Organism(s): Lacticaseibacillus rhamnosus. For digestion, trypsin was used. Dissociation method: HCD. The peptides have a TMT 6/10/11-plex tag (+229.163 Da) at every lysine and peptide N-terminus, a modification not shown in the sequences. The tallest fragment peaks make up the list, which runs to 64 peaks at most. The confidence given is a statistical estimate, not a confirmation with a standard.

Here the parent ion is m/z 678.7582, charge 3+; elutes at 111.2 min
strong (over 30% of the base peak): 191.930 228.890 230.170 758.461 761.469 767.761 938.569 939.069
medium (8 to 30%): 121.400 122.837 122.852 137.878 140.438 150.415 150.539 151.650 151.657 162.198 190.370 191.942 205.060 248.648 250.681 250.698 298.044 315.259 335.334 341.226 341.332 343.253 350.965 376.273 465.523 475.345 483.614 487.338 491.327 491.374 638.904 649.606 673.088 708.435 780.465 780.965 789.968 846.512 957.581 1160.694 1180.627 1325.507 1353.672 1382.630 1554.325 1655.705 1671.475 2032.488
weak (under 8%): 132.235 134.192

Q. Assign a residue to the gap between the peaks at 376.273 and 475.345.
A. Difference 99.072, in line with valine (V) (residue mass 99.068).

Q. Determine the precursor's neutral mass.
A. In daltons, 2033.253, from (m/z − 1.00728) × 3.

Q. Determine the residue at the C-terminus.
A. K, lysine.

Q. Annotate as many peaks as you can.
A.
758.46 y5
230.17 cleaved tag
475.35 y2
638.90 b8²⁺
789.97 y11²⁺
780.97 y11-H2O²⁺
315.26 a1
343.25 b1
780.47 b11²⁺
846.51 y12²⁺
673.09 p-NH3³⁺
708.44 y10²⁺
376.27 y1

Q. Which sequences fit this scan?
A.
1) ILYGGSVKPAN(deam)VK, probability 95%

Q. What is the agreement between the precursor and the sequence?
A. We calculate m/z 678.7571, so the error is +1.7 ppm.

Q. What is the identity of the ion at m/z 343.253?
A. m/z 343.253 is identified as b1, representing the first residue (I), charge 1+.

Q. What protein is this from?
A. Triosephosphate isomerase (tpiA, A0A0J6UPB2), residues 208 to 220.